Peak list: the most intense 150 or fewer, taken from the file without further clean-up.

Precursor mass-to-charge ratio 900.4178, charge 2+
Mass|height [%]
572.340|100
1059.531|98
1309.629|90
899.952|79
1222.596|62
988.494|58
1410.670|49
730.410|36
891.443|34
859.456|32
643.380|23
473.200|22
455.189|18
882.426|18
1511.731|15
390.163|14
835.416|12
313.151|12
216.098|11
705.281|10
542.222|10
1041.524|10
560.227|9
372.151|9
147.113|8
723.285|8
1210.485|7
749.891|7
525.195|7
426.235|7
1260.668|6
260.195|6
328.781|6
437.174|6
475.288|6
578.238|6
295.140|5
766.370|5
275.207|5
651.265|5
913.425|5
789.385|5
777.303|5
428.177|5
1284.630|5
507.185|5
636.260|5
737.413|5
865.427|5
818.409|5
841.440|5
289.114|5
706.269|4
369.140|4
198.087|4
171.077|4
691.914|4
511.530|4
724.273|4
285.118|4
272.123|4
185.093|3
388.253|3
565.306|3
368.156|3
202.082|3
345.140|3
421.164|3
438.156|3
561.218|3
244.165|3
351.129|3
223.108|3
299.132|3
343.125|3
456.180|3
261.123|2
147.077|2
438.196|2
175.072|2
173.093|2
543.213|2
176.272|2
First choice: SSNTTSYAEESAPSQIK (confidence 99%)
Formula: C74H118N20O32
Monoisotopic mass: 1798.8221 Da
Mass error: -0.6 ppm
Share of listed intensity explained: 67%
Cleavages seen: 15 of 16
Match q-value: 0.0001
Assignments:
y1: 147.113
y2: 260.195
y3: 388.253
y4: 475.288
y5: 572.340
y6: 643.380
y7: 730.410
y8: 859.456
y9: 988.494
y10: 1059.531
y11: 1222.596
y12: 1309.629
y13: 1410.670
y14: 1511.731
b2: 175.072
b3: 289.114
b4: 390.163
b6: 578.238
y8-H2O: 841.440
y10-H2O: 1041.524
b4-H2O: 372.151
b5-H2O: 473.200
b6-H2O: 560.227
b6-NH3: 561.218
b7-NH3: 724.273
b12-H2O: 1210.485
a2: 147.077
a3: 261.123
internal-PS: 185.093
internal-NT-H2O: 198.087
internal-SN: 202.082
internal-NT: 216.098
internal-PSQ-H2O: 295.140
internal-PSQ: 313.151
internal-PSQI: 426.235

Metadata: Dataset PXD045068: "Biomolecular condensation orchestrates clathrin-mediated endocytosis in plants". Sample: Arabidopsis thaliana. Digested with trypsin. MS used: Q Exactive.